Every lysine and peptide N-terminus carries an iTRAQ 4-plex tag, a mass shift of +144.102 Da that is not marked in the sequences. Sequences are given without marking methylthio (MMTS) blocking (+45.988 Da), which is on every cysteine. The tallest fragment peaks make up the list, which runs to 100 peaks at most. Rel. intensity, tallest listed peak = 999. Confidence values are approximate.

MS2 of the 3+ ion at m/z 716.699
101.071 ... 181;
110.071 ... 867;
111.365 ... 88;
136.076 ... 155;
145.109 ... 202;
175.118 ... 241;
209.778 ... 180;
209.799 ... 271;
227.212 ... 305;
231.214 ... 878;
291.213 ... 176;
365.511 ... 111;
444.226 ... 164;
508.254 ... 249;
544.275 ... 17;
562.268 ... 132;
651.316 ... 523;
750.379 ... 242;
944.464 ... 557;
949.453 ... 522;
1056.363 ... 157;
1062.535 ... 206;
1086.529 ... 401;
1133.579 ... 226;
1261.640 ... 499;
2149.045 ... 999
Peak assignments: {"175.12": "y1", "949.45": "y9", "1062.54": "y10", "1133.58": "y11", "1261.64": "y13", "651.32": "b5", "750.38": "b6", "444.23": "b7²⁺", "944.46": "b8", "508.25": "b9²⁺", "1086.53": "b10", "562.27": "b4-H2O", "110.07": "immonium H", "136.08": "immonium Y", "145.11": "cleaved tag"}
Suggested sequence: ANSYAVHGAALGTSEVEATR (probable, 90%)
Mods: only the fixed ones | Theoretical neutral mass: 2147.0729 Da | Matched intensity: 61% | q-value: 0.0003 | Observed mass: 2147.075 Da | Order not shown by the fragments: A1-A5, G12-T19

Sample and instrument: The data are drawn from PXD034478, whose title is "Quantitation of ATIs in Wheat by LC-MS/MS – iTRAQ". Organisms in this study: Triticum aestivum and Triticum turgidum subsp. durum. Flour extracted with 50% 1-propanol/Tris/DTT (total extractable protein), acetone precipitation, trypsin digestion, iTRAQ 4-plex labelling, high-pH RP fractionation into 12 fractions, nanoLC on PepMap C18 with Q Exactive HF DDA. Sample conditions: material: wholemeal flour (grain); extract: total extractable protein (50% 1-propanol, Tris-HCl, DTT), tryptic peptides; itraq mix: control cultivar (114, 116) and ATI-silenced line (115, 117). Protease for the digest: trypsin. Analysis was carried out on Q Exactive HF.